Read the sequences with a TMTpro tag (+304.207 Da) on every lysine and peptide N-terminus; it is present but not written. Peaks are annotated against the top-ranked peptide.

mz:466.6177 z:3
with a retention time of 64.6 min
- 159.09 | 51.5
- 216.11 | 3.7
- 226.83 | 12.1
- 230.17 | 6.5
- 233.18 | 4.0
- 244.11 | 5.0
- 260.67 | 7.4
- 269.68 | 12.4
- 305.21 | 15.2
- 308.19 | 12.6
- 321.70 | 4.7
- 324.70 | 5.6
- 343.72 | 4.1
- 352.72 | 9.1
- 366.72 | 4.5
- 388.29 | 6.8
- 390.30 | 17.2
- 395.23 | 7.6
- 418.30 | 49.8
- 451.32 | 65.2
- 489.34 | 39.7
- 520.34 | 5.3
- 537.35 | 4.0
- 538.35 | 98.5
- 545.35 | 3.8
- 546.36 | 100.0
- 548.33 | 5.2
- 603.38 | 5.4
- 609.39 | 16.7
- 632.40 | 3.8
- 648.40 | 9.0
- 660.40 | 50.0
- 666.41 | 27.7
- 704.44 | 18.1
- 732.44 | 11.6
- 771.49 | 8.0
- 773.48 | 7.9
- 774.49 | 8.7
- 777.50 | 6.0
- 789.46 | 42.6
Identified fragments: y1 451.32 | y2 538.35 | y2 2+ 269.68 | y3 609.39 | y4 666.41 | b1 418.30 | b2 489.34 | b3 546.36 | b4 732.44 | b5 789.46 | y2-H2O 520.34 | y2-H2O 2+ 260.67 | y4-H2O 648.40 | y4-H2O 2+ 324.70 | a1 390.30 | a4 704.44 | int GW-CO 216.11 | int GW 244.11 | imm(W) 159.09 | whole tag 305.21
Proposed sequence: LAGWGASK 0.99
Modified residues: only the fixed ones; Share of listed intensity explained: 77%; Bonds covered: 7 of 7; Precursor neutral mass: 1396.831 Da

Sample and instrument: Proteins were cut into peptides with trypsin. MS instrument: Orbitrap Fusion Lumos.